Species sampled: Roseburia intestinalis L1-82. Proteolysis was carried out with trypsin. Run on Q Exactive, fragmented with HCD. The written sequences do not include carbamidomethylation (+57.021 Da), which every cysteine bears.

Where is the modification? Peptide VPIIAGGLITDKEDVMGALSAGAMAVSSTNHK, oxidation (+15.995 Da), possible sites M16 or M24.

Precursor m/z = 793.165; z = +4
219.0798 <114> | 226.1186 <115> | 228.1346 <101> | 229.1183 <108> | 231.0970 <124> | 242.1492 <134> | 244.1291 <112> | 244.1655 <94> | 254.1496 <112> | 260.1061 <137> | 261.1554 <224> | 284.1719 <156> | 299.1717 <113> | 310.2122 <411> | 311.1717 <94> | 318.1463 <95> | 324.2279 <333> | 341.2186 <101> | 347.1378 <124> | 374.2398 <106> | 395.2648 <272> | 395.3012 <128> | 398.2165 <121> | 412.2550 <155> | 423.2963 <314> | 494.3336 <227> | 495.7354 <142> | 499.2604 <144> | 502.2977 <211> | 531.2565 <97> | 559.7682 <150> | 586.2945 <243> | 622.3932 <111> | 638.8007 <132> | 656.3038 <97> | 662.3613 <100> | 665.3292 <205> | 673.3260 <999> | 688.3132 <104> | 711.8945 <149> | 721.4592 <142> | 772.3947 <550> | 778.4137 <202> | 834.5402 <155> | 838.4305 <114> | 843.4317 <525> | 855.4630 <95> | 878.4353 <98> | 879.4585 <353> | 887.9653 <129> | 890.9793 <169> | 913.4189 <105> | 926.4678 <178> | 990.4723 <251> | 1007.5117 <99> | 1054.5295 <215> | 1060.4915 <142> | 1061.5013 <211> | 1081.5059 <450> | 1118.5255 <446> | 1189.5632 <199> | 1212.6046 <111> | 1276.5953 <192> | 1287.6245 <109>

The modification lies on M24, hence VPIIAGGLITDKEDVMGALSAGAM(+15.99)AVSSTNHK. y9 at 990.4723, y10 at 1061.5013 and y11 at 1118.5255 can be matched with the modification on M24, but not with it on M16.

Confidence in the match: 99%
Labelled peaks:
284.17: y2
398.22: y3
499.26: y4
586.29: y5
673.33: y6
772.39: y7
843.43: y8
990.47: y9
495.74: y9^2
1061.50: y10
531.26: y10^2
1118.53: y11
559.77: y11^2
1189.56: y12
1276.60: y13
638.80: y13^2
310.21: b3
423.30: b4
494.33: b5
721.46: b8
834.54: b9
711.89: b14^2
855.46: b17^2
890.98: b18^2
656.30: y6-NH3
926.47: y9-CH4SO
1054.53: y11-CH4SO
1212.60: y13-CH4SO
395.30: a4
219.08: int AM(+15.99)
228.13: int GGL
242.15: int IAG
244.13: int DK
260.11: int MGA
299.17: int IAGG
318.15: int M(+15.99)AV
324.23: int PII
341.22: int GGLI
347.14: int AGAM(+15.99)
395.26: int PIIA